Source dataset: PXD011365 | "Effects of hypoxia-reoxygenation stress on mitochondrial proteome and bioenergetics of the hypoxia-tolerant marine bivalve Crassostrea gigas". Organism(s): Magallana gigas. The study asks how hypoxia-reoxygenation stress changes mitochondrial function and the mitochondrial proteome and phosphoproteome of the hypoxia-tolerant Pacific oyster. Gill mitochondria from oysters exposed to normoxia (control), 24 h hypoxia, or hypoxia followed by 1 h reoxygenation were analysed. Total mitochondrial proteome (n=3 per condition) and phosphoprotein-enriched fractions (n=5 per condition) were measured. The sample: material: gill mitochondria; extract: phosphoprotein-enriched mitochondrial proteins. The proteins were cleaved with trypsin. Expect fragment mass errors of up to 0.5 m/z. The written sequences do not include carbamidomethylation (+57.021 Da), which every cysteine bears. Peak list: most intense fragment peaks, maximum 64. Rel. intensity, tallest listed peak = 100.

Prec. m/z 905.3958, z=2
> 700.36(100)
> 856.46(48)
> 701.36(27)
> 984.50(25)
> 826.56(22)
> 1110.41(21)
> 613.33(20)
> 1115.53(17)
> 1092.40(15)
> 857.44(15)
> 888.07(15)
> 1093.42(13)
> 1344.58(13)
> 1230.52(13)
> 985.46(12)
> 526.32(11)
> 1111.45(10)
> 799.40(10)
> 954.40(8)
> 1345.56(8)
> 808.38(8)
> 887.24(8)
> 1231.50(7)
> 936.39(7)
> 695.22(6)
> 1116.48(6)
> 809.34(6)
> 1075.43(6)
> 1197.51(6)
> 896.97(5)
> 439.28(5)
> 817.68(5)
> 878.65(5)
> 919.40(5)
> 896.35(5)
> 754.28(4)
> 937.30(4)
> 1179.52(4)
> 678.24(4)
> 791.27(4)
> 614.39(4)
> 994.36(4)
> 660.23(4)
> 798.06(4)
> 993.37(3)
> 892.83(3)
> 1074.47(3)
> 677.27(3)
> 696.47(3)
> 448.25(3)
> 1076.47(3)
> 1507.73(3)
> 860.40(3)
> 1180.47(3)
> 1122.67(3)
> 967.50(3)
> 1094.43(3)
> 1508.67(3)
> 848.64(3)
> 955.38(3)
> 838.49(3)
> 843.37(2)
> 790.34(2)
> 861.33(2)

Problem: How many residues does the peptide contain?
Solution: It has 17 residues.

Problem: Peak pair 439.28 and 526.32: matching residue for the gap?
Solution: Difference 87.04, in line with serine (S) (residue mass 87.03).

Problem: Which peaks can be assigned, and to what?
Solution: [(439.28, "y_3+"), (526.32, "y_4+"), (613.33, "y_5+"), (700.36, "y_6+"), (799.40, "y_7+"), (856.46, "y_8+"), (984.50, "y_9+"), (1115.53, "y_10+"), (1230.52, "y_11+"), (1344.58, "y_12+"), (1507.73, "y_13+"), (798.06, "y_14++"), (826.56, "y_15++"), (695.22, "b_7+"), (954.40, "b_9+"), (1110.41, "b_11+"), (1197.51, "b_12+"), (838.49, "y_8-H2O+"), (967.50, "y_9-NH3+"), (448.25, "b_5-H2O+"), (677.27, "b_7-H2O+"), (678.24, "b_7-NH3+"), (808.38, "b_8-H2O+"), (936.39, "b_9-H2O+"), (993.37, "b_10-H2O+"), (994.36, "b_10-NH3+"), (1092.40, "b_11-H2O+"), (1179.52, "b_12-H2O+"), (614.39, "y_5+ 13C"), (701.36, "y_6+ 13C"), (857.44, "y_8+ 13C"), (955.38, "b_9+ 13C"), (985.46, "y_9+ 13C"), (1111.45, "b_11+ 13C"), (1116.48, "y_10+ 13C"), (1231.50, "y_11+ 13C"), (1345.56, "y_12+ 13C"), (1508.67, "y_13+ 13C")]

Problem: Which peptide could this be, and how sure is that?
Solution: SAGSYNDMQGVSSSYTR (confidence 0.90)

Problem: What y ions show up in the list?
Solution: y3, y4, y5, y6, y7, y8, y9, y10, y11, y12, y13, y14 and y15.

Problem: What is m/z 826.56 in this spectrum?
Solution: The signal at m/z 826.56 is annotated y_15++: the last 15 residues (GSYNDMQGVSSSYTR), charge 2+.

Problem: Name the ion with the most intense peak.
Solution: The peak at m/z 700.36 is assigned to y_6+, which represents the last 6 residues (SSSYTR), charge 1+.

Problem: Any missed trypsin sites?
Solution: No, none.